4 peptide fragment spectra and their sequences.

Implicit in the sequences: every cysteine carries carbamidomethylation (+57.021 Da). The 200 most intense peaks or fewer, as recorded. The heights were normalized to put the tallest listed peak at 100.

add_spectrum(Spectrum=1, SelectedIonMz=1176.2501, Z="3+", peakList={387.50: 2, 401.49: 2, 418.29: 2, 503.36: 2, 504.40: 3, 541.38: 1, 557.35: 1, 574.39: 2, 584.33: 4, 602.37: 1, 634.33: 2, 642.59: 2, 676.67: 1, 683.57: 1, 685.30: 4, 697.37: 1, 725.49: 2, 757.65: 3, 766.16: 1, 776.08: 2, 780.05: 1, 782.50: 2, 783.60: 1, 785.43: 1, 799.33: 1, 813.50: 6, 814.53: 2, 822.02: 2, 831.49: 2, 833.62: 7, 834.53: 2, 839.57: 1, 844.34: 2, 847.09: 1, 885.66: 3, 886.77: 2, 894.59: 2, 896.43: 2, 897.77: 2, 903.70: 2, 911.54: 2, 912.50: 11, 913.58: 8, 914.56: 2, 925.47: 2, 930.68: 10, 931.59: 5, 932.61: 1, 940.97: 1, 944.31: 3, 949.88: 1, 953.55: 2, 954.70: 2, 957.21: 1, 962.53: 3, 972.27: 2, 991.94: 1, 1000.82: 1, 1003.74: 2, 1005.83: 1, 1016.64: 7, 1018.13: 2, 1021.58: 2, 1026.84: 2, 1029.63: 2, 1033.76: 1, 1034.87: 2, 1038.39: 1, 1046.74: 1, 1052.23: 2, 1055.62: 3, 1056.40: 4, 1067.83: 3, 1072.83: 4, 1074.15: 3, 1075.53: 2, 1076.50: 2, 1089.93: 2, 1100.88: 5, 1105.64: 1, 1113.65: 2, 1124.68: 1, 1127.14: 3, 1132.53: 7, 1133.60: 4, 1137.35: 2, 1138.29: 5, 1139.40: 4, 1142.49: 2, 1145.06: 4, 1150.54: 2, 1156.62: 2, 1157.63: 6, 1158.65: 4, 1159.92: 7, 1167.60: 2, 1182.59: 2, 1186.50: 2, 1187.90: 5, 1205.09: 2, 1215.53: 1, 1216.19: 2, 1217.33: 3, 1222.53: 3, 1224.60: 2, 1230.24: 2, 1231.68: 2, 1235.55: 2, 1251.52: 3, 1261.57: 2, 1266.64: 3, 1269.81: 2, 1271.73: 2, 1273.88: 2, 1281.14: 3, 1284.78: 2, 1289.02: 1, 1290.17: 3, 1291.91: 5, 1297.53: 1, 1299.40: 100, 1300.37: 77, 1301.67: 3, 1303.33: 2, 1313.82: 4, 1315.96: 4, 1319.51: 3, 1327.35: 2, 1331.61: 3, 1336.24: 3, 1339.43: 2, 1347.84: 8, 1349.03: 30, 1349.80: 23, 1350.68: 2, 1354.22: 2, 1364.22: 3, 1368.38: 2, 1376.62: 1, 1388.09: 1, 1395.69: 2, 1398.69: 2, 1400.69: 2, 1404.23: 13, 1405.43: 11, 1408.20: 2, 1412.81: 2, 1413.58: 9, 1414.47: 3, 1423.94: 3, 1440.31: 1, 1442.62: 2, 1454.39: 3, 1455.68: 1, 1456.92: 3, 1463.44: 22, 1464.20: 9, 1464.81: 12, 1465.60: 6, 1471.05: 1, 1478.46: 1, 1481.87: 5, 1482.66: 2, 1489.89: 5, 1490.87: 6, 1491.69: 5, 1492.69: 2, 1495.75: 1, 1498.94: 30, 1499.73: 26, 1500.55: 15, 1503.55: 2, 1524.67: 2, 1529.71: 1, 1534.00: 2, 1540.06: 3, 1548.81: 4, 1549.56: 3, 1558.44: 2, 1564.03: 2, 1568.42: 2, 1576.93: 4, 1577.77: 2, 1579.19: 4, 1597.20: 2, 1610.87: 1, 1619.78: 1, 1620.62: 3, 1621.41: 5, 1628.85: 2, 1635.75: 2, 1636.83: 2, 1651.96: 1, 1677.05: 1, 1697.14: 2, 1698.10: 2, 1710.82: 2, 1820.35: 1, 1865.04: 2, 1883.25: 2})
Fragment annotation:
ion	m/z
y6	833.62
y7 +E	962.53
y18^2	1072.83
y23^2	1299.40
y24^2 +V	1349.03
y25^2 +Q	1412.81
y26^2 +T	1463.44
y27^2 +A	1498.94
y29^2 +GV	1576.93
b9	831.49
b10 +V	930.68
b27^2	1347.84
b10-H2O	912.50
y6 13C	834.53
b10 13C	931.59
Proposed peptide: LGGFGVATQVPEGGLISGDEEIMHGLEPWFDLR, firm
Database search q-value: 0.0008; Measured neutral mass: 3525.728 Da

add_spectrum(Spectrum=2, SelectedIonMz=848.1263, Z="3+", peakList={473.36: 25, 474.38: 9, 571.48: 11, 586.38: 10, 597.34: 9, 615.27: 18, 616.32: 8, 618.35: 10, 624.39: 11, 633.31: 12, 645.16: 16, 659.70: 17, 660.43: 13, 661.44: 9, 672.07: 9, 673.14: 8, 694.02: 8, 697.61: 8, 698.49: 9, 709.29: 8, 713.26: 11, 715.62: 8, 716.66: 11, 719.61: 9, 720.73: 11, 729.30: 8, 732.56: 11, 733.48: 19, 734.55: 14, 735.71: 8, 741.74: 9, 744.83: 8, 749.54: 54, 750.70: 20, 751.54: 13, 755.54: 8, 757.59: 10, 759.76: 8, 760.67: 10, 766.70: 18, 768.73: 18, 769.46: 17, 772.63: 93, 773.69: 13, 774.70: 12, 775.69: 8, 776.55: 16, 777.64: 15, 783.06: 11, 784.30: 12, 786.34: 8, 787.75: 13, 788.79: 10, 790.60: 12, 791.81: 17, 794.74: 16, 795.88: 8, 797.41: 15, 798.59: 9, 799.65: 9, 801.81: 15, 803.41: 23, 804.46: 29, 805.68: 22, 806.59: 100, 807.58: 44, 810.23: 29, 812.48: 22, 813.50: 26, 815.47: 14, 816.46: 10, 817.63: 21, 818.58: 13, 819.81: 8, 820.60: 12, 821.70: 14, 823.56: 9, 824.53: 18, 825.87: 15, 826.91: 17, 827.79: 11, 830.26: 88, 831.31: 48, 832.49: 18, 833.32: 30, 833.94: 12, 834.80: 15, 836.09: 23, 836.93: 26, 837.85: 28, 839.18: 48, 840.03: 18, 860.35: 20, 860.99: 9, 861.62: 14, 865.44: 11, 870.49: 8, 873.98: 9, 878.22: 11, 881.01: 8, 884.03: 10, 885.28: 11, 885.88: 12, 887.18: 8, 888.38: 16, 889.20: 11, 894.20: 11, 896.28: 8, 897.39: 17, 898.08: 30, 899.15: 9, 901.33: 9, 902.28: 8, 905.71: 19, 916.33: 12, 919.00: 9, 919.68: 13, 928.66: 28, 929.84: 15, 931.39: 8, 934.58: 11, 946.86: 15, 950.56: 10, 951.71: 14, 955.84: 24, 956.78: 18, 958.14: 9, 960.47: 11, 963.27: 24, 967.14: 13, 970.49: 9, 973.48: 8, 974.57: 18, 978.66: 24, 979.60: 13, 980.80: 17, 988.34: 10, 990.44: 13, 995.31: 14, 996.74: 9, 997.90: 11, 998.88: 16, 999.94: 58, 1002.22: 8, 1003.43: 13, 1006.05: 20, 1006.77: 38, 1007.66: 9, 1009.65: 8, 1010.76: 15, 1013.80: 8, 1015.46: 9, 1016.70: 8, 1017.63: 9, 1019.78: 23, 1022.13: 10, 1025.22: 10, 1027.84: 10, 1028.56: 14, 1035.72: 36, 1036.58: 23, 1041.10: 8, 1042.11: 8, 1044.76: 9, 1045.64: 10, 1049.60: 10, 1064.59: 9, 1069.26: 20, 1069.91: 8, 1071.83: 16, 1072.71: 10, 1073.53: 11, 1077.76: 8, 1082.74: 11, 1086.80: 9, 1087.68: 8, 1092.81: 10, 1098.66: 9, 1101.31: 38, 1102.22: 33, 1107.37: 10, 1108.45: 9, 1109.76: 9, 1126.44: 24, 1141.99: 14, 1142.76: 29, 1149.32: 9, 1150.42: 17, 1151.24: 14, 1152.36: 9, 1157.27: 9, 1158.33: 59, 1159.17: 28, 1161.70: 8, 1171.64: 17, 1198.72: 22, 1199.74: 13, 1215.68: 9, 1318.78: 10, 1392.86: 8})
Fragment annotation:
ion	m/z
y4	473.36
y5 +I	586.38
y6 +Y	749.54
y7 +G	806.59
y8 +I	919.68
y9 +S	1006.77
y10 +A	1077.76
y16^2	833.32
y18^2 +PF	955.84
y20^2 +MT	1071.83
y21^2 +A	1107.37
b6	633.31
b13	1318.78
b20^2	1035.72
y4 13C	474.38
y6 13C	750.70
y7 13C	807.58
y9 13C	1007.66
Proposed peptide: ELSAMTPFSVIAAFASIGYINVLK, good
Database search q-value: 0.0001; Measured neutral mass: 2541.357 Da

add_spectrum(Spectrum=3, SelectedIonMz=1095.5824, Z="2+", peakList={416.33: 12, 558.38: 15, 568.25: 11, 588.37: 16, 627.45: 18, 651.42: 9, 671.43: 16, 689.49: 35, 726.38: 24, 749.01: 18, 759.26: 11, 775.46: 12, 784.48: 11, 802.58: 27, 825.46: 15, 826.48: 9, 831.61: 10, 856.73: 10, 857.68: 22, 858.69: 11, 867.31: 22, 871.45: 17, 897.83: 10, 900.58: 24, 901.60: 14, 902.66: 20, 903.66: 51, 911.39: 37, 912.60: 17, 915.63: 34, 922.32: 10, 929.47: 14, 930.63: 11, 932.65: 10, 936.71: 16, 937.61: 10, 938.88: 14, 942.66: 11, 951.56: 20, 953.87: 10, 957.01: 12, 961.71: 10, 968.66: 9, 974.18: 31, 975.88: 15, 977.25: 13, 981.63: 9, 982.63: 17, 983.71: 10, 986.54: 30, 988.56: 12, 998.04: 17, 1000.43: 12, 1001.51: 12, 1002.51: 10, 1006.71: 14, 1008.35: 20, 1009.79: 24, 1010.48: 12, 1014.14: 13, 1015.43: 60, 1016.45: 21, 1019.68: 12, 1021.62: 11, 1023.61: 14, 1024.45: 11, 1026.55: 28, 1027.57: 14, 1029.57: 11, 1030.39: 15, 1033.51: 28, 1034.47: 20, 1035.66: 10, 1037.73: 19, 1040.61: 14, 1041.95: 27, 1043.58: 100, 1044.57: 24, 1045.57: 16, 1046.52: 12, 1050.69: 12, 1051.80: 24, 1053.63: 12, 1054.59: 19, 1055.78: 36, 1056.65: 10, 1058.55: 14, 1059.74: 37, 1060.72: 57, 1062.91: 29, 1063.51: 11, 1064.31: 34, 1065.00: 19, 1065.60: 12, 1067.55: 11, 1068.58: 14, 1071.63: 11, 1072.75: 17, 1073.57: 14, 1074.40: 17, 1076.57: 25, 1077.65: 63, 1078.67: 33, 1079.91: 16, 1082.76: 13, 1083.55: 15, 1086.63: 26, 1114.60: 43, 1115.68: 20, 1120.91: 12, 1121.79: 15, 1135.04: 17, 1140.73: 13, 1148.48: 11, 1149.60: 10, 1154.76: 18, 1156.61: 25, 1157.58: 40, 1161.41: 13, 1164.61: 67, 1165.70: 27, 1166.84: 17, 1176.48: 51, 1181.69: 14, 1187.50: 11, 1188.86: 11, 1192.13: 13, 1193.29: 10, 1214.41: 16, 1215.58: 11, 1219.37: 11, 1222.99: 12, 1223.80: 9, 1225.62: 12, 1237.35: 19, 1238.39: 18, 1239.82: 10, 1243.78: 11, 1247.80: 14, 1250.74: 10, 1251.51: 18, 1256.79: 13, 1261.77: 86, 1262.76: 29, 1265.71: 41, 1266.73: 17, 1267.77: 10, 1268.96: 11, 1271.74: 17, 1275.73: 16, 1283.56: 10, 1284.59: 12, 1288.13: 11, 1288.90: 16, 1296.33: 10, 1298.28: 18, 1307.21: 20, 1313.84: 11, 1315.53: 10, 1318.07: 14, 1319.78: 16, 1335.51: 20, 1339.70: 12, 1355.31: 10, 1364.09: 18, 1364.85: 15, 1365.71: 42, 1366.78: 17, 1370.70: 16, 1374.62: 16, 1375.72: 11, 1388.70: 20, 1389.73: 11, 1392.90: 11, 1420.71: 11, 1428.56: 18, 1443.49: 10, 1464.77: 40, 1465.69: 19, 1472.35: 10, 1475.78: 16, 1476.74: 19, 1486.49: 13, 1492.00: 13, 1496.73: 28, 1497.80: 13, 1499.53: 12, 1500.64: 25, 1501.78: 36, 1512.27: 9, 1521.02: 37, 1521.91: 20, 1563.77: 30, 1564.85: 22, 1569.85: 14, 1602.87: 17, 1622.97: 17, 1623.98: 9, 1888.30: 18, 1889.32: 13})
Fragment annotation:
ion	m/z
y4	416.33
y6 +GD	588.37
y7 +T	689.49
y8 +L	802.58
y9 +L	915.63
y10 +Q	1043.58
y11 +A	1114.60
y12 +F	1261.77
y14 +TI	1475.78
y15 +F	1622.97
b5	568.25
b8 +FTI	929.47
b9 +F	1076.57
b11 +AQ	1275.73
b12 +L	1388.70
b13 +L	1501.78
b14 +T	1602.87
b8-H2O	911.39
b9-H2O	1058.55
b12-H2O	1370.70
parent-H2O^2	1086.63
y10 13C	1044.57
y11 13C	1115.68
y12 13C	1262.76
b12 13C	1389.73
y15 13C	1623.98
Proposed peptide: SGPYYFTIFAQLLTGDIGVK, firm
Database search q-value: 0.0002; Measured neutral mass: 2189.150 Da

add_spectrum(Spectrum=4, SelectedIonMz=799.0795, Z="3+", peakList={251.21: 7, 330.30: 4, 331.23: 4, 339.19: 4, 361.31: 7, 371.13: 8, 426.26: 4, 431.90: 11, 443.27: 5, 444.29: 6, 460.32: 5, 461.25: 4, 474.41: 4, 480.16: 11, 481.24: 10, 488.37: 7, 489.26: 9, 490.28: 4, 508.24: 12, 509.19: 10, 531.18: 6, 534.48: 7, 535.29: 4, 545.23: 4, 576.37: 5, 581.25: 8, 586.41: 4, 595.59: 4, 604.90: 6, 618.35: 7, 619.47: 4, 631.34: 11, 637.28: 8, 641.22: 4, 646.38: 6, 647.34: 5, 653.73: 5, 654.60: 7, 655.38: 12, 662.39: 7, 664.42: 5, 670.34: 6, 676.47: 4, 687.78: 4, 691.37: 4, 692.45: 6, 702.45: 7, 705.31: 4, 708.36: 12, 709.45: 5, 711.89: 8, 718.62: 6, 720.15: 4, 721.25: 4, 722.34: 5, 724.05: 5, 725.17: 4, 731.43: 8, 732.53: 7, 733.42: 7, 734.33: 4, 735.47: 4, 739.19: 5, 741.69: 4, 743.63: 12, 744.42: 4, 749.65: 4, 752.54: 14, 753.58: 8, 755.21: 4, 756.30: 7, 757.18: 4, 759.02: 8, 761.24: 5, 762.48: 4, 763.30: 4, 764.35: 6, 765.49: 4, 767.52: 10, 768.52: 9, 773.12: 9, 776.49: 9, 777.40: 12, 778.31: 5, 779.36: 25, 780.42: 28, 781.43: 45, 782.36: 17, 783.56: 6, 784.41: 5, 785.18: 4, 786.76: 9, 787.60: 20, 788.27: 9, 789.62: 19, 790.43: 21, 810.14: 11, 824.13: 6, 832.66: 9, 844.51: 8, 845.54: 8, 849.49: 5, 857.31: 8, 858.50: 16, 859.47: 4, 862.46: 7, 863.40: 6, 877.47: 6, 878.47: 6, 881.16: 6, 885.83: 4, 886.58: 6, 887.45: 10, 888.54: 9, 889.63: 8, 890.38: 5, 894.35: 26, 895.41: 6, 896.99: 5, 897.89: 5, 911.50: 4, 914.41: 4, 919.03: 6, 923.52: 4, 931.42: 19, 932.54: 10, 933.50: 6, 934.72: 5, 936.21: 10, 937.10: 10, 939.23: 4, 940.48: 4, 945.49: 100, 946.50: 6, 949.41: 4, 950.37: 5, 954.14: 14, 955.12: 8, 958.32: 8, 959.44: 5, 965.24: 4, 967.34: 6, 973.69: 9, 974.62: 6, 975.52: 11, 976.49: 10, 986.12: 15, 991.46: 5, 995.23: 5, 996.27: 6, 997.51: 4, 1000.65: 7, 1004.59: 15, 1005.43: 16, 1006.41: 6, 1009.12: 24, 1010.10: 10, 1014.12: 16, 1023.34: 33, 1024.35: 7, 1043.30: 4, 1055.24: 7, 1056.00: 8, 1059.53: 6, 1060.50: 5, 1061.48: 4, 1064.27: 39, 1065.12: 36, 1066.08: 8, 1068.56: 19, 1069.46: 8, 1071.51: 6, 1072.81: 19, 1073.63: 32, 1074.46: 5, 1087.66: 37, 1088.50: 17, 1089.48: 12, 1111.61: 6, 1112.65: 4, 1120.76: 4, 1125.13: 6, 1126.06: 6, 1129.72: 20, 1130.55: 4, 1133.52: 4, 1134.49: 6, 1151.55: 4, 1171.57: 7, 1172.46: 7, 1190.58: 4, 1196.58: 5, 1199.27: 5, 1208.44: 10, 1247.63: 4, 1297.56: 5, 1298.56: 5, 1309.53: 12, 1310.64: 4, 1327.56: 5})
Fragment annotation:
ion	m/z
y4	489.26
y5 +E	618.35
y6 +L	731.43
y7 +L	844.51
y8 +S	931.42
y10 +QH	1196.58
y14^2	858.50
y16^2 +TE	973.69
y17^2 +A	1009.12
y19^2 +LQ	1129.72
b2 +HL	251.21
b9	1071.51
b11 +QQ	1327.56
b13^2 +HS	776.49
b16^2 +LLE	954.14
b17^2 +T	1004.59
y18-H2O^2	1064.27
b7-H2O	777.40
y12^3 or b8^2	480.16
y9 or b18^2	1068.56
y4 13C	490.28
y8 13C	932.54
Proposed peptide: HLQATEDYLQQHSLLETQLK, firm
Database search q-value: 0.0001; Measured neutral mass: 2394.217 Da

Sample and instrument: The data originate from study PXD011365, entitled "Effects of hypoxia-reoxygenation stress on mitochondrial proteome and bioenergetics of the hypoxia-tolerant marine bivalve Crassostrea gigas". The sample analysed here came from Magallana gigas. Experimental condition: material: gill mitochondria; extract: phosphoprotein-enriched mitochondrial proteins. The enzyme used for digestion was trypsin. Low-resolution MS/MS; allow 0.5 m/z on fragment masses.